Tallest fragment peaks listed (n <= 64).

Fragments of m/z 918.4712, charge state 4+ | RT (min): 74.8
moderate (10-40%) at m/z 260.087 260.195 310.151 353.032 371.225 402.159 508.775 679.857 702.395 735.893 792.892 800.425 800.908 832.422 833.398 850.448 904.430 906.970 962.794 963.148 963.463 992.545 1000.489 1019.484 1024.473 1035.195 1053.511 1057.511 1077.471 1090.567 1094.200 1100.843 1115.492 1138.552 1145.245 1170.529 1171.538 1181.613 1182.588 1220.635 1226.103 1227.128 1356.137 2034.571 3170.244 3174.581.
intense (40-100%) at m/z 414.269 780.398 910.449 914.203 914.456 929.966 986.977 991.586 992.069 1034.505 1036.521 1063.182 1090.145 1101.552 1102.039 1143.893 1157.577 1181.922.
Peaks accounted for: 260.20 -> y2 +LK, 780.40 -> y14²⁺, 929.97 -> y17²⁺ +PSD, 986.98 -> y18²⁺ +N, 1036.52 -> y19²⁺ +V, 1157.58 -> y21²⁺ +LE, 1226.10 -> y22²⁺ +H, 962.79 -> y26³⁺, 1000.49 -> y27³⁺ +I, 1063.18 -> y29³⁺ +ST, 1143.89 -> y31³⁺ +EI, 371.23 -> b3 +KIE, 1220.64 -> b11, 735.89 -> b13²⁺ +HL, 800.43 -> b14²⁺ +E, 906.97 -> b16²⁺ +VN, 1094.20 -> b30³⁺, 1356.14 -> y24-NH3²⁺, 914.20 -> precursor-NH3⁴⁺, 914.46 -> precursor-NH3⁴⁺ iso1
What it could be:
* KIEISTIASNYHLEVNPSDAGNSDRVVIQEMLK (prob. 90%)
Mods: none
Monoisotopic mass: 3669.8672 Da
Precursor error: -3.1 ppm
Matched intensity: 35%
Backbone bonds with an ion: 14 of 32
Taxon: Homo sapiens
Precursor neutral mass: 3669.856 Da
Order taken from the database: K1-I2, S5-T6, A8-Y11, P17-D19, A20-E30, L32-K33

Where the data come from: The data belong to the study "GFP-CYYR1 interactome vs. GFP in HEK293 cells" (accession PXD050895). This one is from Homo sapiens. GFP-Trap pull-down from transfected HEK293 lysates, on-bead trypsin/LysC digestion, C18 StageTip desalting; nanoLC (50 cm C18, 91 min gradient) on Q Exactive HF-X, data-dependent top-20 HCD, label-free quantification. The sample: strain: HEK293; material: cell lysate; extract: GFP-Trap affinity pull-down. Digestion was done with trypsin. Fragmentation was carried out by HCD, with Q Exactive HF-X as the instrument.